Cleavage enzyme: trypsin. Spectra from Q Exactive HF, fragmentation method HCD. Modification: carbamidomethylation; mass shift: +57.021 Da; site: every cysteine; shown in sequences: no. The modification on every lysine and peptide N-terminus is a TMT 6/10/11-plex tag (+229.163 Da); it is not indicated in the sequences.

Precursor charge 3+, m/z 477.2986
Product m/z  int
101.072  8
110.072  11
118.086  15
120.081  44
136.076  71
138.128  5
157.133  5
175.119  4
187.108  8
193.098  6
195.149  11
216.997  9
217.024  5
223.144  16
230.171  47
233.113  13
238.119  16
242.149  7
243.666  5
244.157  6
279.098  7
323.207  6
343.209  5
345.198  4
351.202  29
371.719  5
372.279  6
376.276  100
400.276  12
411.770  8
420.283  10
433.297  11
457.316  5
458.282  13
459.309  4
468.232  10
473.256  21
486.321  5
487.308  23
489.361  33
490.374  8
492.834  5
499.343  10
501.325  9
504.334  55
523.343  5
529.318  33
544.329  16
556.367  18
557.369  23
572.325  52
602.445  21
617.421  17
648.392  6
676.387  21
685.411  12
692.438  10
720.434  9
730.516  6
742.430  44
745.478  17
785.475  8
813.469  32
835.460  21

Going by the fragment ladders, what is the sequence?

Neutral precursor mass: 1428.874 Da, from m/z 477.2986 at charge 3+.

With water plus a proton (19.018) as the starting point, the y ladder from the C-terminus reads:
y1 376.276: +357.258 = K(+229.16)
y2 504.334: +128.058 = Q
y3 617.421: +113.087 = L/I
y(n) 745.478: +128.057 = a gap that could be Q, or A + G
Gap between the last y ion and the whole peptide (MH+): 684.40 = an unread stretch

b ladder (N-terminus first), start = proton (1.007):
b2 473.256: +472.249 = a gap that could be D + Q, or E + N, or G + W, after taking off the terminal +229.16
b3 572.325: +99.069 = V
b4 685.411: +113.086 = L/I
b5 742.430: +57.019 = G
b6 813.469: +71.039 = A
Gap from the last b ion to MH+ - H2O: 598.40 = an unread stretch

That gives [gap 472.249]VLGALQK; these steps do not settle the rest. I and L are not distinguished.

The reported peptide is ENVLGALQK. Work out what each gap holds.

Gap 472.249 -> (tmt)-EN (472.248)
Calculated mass 1428.871 Da; observed 1428.874 Da.

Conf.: 99%
Fragment ions: 101.072 is imm(Q); 230.171 is intact tag; 242.149 is int(LGA); 244.157 is y2-NH3++; 376.276 is y1; 473.256 is b2; 486.321 is y2-H2O; 487.308 is y2-NH3; 504.334 is y2; 544.329 is a3; 572.325 is b3; 617.421 is y3; 685.411 is b4; 742.430 is b5; 745.478 is y5; 785.475 is a6; 813.469 is b6